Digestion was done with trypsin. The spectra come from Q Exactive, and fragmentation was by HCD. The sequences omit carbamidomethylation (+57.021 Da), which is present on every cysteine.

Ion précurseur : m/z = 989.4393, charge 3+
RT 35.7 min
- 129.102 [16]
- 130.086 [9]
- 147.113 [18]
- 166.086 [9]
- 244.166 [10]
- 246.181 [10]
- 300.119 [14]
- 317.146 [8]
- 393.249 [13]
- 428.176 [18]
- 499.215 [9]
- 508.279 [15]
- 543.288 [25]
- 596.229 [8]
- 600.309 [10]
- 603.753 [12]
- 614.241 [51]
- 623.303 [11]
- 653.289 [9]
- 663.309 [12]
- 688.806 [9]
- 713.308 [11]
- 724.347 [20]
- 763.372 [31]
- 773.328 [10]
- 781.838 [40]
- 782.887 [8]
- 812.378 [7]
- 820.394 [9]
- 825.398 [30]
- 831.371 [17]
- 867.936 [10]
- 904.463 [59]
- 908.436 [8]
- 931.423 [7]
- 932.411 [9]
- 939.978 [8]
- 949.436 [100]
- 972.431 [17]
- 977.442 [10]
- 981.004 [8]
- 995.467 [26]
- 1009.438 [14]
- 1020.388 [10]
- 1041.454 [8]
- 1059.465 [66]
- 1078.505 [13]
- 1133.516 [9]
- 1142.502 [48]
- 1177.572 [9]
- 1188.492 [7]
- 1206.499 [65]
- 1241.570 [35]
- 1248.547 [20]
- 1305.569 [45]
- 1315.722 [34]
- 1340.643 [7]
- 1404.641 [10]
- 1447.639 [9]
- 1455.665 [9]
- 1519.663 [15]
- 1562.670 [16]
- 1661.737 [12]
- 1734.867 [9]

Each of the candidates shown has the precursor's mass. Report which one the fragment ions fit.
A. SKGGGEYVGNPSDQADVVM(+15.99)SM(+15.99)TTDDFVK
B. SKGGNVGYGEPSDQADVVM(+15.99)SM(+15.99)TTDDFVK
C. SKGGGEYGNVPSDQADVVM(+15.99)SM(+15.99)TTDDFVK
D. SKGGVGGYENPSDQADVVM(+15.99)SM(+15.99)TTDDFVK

SKGGNVGYGEPSDQADVVM(+15.99)SM(+15.99)TTDDFVK, choice B.

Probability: 99%
Peak labels: y1+ = 147.113, y2+ = 246.181, y3+ = 393.249, y4+ = 508.279, y5+ = 623.303, y6+ = 724.347, y7+ = 825.398, y8+ = 972.431, y9+ = 1059.465, y10+ = 1206.499, y10++ = 603.753, y11+ = 1305.569, y11++ = 653.289, y12+ = 1404.641, y13+ = 1519.663, y18++ = 1009.438, b6+ = 543.288, b7+ = 600.309, b8+ = 763.372, b9+ = 820.394, b10+ = 949.436, b12+ = 1133.516, b13+ = 1248.547, b14++ = 688.806, b15+ = 1447.639, b16+ = 1562.670, b16++ = 781.838, b17+ = 1661.737, b17++ = 831.371, y1-H2O+ = 129.102, y1-NH3+ = 130.086, y8-CH4SO+ = 908.436, y9-CH4SO+ = 995.467, y9-H2O+ = 1041.454, y10-CH4SO+ = 1142.502, y10-H2O+ = 1188.492, y11-CH4SO+ = 1241.570, y12-CH4SO+ = 1340.643, y13-CH4SO+ = 1455.665, y18-CH4SO++ = 977.442, b10-H2O+ = 931.423, b10-NH3+ = 932.411, b16-NH3++ = 773.328, PSD internal = 300.119, PSDQ internal = 428.176, PSDQA internal = 499.215, PSDQAD internal = 614.241